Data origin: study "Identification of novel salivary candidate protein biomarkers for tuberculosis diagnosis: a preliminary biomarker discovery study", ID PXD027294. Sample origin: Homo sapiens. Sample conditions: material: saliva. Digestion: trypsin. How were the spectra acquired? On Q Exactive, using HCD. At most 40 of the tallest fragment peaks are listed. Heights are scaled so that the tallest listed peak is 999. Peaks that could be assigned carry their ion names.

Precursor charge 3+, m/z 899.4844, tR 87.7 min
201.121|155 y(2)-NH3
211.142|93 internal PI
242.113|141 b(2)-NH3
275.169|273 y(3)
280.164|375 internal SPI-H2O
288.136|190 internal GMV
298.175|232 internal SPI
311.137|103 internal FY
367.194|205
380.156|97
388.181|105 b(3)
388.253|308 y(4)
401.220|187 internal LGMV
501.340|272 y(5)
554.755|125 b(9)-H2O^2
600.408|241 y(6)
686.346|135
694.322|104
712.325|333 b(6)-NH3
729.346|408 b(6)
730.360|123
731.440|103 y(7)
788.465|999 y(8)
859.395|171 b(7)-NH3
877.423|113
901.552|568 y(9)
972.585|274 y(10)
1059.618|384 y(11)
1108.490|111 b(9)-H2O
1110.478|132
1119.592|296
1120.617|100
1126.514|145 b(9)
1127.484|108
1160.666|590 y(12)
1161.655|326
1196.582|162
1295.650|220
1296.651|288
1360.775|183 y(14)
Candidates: {"SK[Carbamyl]ENNIFYSPISITSALGMVLLGAK": "80%", "[Carbamyl]-SKENNIFYSPISITSALGMVLLGAK": "10%"}
The peaks do not settle the modification site.